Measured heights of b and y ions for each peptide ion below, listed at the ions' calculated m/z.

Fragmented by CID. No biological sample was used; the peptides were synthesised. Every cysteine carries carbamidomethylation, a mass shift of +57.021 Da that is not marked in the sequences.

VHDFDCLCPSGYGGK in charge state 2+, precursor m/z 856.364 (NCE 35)
-----
{237.135, 1%} = b2
{261.156, 4%} = y3
{333.166, 1%} = y7^2+
{352.162, 15%} = b3
{413.182, 1%} = y8^2+
{424.219, 4%} = y4
{444.189, 1%} = b7^2+
{481.241, 10%} = y5
{499.230, 7%} = b4
{524.205, 1%} = b8^2+
{568.273, 7%} = y6
{607.252, 1%} = y11^2+
{614.257, 29%} = b5
{616.247, 1%} = b10^2+
{644.758, 1%} = b11^2+
{665.325, 100%} = y7
{680.787, 1%} = y12^2+
{726.290, 2%} = b12^2+
{738.300, 2%} = y13^2+
{754.800, 1%} = b13^2+
{774.288, 13%} = b6
{783.311, 3%} = b14^2+
{806.830, 76%} = y14^2+
{825.356, 58%} = y8
{887.372, 33%} = b7
{938.440, 16%} = y9
{1047.402, 75%} = b8
{1098.471, 47%} = y10
{1144.455, 2%} = b9
{1213.498, 31%} = y11
{1231.487, 6%} = b10
{1288.509, 5%} = b11
{1360.566, 39%} = y12
{1451.572, 16%} = b12
{1475.593, 96%} = y13
{1508.593, 5%} = b13
{1565.615, 3%} = b14
-----

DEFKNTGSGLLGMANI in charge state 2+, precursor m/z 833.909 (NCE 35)
-----
{245.077, 2%} = b2
{246.145, 5%} = y2
{317.182, 16%} = y3
{392.145, 7%} = b3
{440.196, 1%} = b8^2+
{448.222, 7%} = y4
{505.244, 33%} = y5
{520.240, 6%} = b4
{525.249, 1%} = b10^2+
{610.301, 5%} = b12^2+
{618.328, 48%} = y6
{634.283, 13%} = b5
{638.340, 6%} = y13^2+
{675.822, 8%} = b13^2+
{711.874, 44%} = y14^2+
{731.412, 10%} = y7
{735.331, 31%} = b6
{768.362, 36%} = b15^2+
{776.395, 12%} = y15^2+
{788.433, 28%} = y8
{792.352, 16%} = b7
{875.466, 13%} = y9
{879.384, 19%} = b8
{932.487, 32%} = y10
{936.406, 7%} = b9
{1033.535, 17%} = y11
{1049.490, 49%} = b10
{1147.578, 17%} = y12
{1162.574, 100%} = b11
{1219.595, 16%} = b12
{1275.673, 12%} = y13
{1350.636, 41%} = b13
{1421.673, 36%} = b14
{1422.741, 18%} = y14
{1535.716, 1%} = b15
-----

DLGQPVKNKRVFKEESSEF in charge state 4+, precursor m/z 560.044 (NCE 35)
-----
{166.086, 2%} = y1
{229.118, 3%} = b2
{286.140, 1%} = b3
{295.129, 1%} = y2
{327.522, 1%} = b9^3+
{379.556, 1%} = b10^3+
{382.161, 1%} = y3
{412.579, 1%} = b11^3+
{414.198, 1%} = b4
{419.875, 1%} = y10^3+
{426.732, 1%} = b8^2+
{428.190, 1%} = y7^2+
{461.602, 1%} = b12^3+
{462.574, 1%} = y11^3+
{500.588, 1%} = y12^3+
{501.724, 1%} = y8^2+
{511.251, 1%} = b5
{547.314, 1%} = b14^3+
{551.259, 1%} = y9^2+
{568.830, 1%} = b10^2+
{576.309, 1%} = y14^3+
{598.235, 1%} = y5
{608.660, 4%} = y15^3+
{610.320, 3%} = b6
{618.365, 1%} = b11^2+
{629.309, 1%} = y10^2+
{648.350, 2%} = b17^3+
{691.899, 100%} = b12^2+
{708.048, 1%} = y18^3+
{727.278, 1%} = y6
{738.414, 1%} = b7
{750.378, 1%} = y12^2+
{755.946, 1%} = b13^2+
{814.426, 1%} = y13^2+
{852.457, 1%} = b8
{855.373, 1%} = y7
{863.960, 1%} = y14^2+
{884.989, 1%} = b15^2+
{912.486, 3%} = y15^2+
{928.505, 1%} = b16^2+
{976.515, 1%} = y16^2+
{980.552, 1%} = b9
{1002.441, 1%} = y8
{1036.542, 1%} = b18^2+
{1061.568, 1%} = y18^2+
{1101.510, 1%} = y9
{1136.653, 1%} = b10
{1257.611, 1%} = y10
-----

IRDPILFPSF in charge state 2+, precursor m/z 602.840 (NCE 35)
-----
{253.118, 4%} = y2
{270.192, 1%} = b2
{298.182, 1%} = b5^2+
{350.171, 66%} = y3
{385.219, 1%} = b3
{428.258, 2%} = b7^2+
{476.784, 5%} = b8^2+
{482.272, 1%} = b4
{497.239, 34%} = y4
{520.300, 9%} = b9^2+
{546.298, 1%} = y9^2+
{595.356, 7%} = b5
{610.324, 1%} = y5
{708.440, 37%} = b6
{723.408, 1%} = y6
{820.460, 1%} = y7
{855.509, 100%} = b7
{935.487, 2%} = y8
{952.561, 1%} = b8
{1039.594, 2%} = b9
{1091.588, 1%} = y9
-----

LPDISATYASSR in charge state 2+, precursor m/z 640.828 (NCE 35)
-----
{211.144, 2%} = b2
{262.151, 2%} = y2
{326.171, 28%} = b3
{342.669, 1%} = y6^2+
{349.183, 6%} = y3
{378.188, 1%} = y7^2+
{420.220, 12%} = y4
{439.255, 13%} = b4
{478.246, 1%} = y9^2+
{526.287, 9%} = b5
{583.283, 18%} = y5
{584.286, 100%} = y11^2+
{597.324, 6%} = b6
{684.331, 31%} = y6
{698.372, 2%} = b7
{755.368, 30%} = y7
{842.400, 84%} = y8
{861.435, 2%} = b8
{932.472, 1%} = b9
{955.484, 16%} = y9
{1019.504, 1%} = b10
{1070.511, 23%} = y10
{1106.536, 1%} = b11
{1167.564, 4%} = y11
-----

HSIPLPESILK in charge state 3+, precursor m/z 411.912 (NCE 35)
-----
{147.113, 1%} = y1
{187.144, 1%} = y3^2+
{218.121, 29%} = b4^2+
{225.098, 1%} = b2
{230.660, 1%} = y4^2+
{260.197, 1%} = y2
{274.663, 19%} = b5^2+
{295.181, 1%} = y5^2+
{323.190, 2%} = b6^2+
{338.182, 17%} = b3
{343.708, 100%} = y6^2+
{373.281, 1%} = y3
{387.711, 2%} = b7^2+
{400.250, 1%} = y7^2+
{431.227, 1%} = b8^2+
{435.235, 28%} = b4
{448.776, 1%} = y8^2+
{460.313, 2%} = y4
{487.769, 1%} = b9^2+
{505.318, 1%} = y9^2+
{544.311, 3%} = b10^2+
{548.319, 43%} = b5
{589.356, 3%} = y5
{686.408, 67%} = y6
{774.414, 1%} = b7
{799.492, 1%} = y7
{974.531, 1%} = b9
-----

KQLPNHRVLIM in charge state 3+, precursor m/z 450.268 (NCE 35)
-----
{129.084, 1%} = b2^2+
{150.058, 10%} = y1
{234.152, 1%} = b4^2+
{257.161, 1%} = b2
{263.142, 6%} = y2
{291.174, 1%} = b5^2+
{316.202, 1%} = y5^2+
{359.703, 3%} = b6^2+
{370.245, 1%} = b3
{376.226, 1%} = y3
{384.731, 2%} = y6^2+
{437.754, 4%} = b7^2+
{475.295, 1%} = y4
{487.288, 3%} = b8^2+
{490.279, 2%} = y8^2+
{543.830, 22%} = b9^2+
{546.821, 3%} = y9^2+
{581.341, 1%} = b5
{600.372, 100%} = b10^2+
{610.850, 12%} = y10^2+
{631.396, 3%} = y5
{718.399, 1%} = b6
{768.455, 1%} = y6
{882.498, 1%} = y7
{973.569, 1%} = b8
{979.551, 1%} = y8
-----